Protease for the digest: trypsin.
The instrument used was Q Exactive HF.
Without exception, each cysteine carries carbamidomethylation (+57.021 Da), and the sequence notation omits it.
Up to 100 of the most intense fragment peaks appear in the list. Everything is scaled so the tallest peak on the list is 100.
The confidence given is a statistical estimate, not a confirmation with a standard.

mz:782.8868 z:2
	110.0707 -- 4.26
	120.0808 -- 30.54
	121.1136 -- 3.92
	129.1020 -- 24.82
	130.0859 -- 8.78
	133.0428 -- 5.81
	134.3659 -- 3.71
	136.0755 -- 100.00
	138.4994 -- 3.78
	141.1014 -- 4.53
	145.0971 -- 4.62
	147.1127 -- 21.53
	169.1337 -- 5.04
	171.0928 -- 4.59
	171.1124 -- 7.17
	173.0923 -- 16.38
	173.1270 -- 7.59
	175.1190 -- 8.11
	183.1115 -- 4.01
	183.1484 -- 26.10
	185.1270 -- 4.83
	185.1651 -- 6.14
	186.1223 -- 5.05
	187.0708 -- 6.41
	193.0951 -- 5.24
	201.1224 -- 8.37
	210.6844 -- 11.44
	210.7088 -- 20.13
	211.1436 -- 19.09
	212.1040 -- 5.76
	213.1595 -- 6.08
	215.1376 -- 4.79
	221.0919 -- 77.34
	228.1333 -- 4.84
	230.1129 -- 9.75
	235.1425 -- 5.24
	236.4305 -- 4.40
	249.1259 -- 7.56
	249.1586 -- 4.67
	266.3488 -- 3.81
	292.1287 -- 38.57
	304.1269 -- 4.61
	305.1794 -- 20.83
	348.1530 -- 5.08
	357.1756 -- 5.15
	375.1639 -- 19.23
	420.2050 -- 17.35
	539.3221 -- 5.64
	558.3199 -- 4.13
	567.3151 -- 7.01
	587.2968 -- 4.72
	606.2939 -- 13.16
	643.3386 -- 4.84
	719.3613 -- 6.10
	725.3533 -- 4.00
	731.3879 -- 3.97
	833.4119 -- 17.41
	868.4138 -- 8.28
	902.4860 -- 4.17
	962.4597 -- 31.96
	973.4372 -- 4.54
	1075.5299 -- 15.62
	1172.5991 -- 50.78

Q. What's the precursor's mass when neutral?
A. 1563.759 Da; that is (m/z − 1.00728) times 2.

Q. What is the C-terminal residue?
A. Lysine [K].

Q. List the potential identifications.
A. YGATPLENLWDGTK
Chance of being right: 0.99
Lower-ranked matches: none

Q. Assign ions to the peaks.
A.
mz,ion
136.0755,Imm-Y
221.0919,b2
1172.5991,y10
292.1287,b3
962.4597,y8
183.1484,internal PL-CO
129.1020,y1-H2O
147.1127,y1
305.1794,y3
375.1639,b4-H2O
211.1436,internal PL
833.4119,y7
420.2050,y4
173.0923,internal AT
1075.5299,y9
606.2939,y5
230.1129,internal GAT
130.0859,y1-NH3
567.3151,internal PLENL
719.3613,y6
212.1040,internal GAT-H2O
193.0951,a2
357.1756,internal LEN
228.1333,internal NL
145.0971,internal AT-CO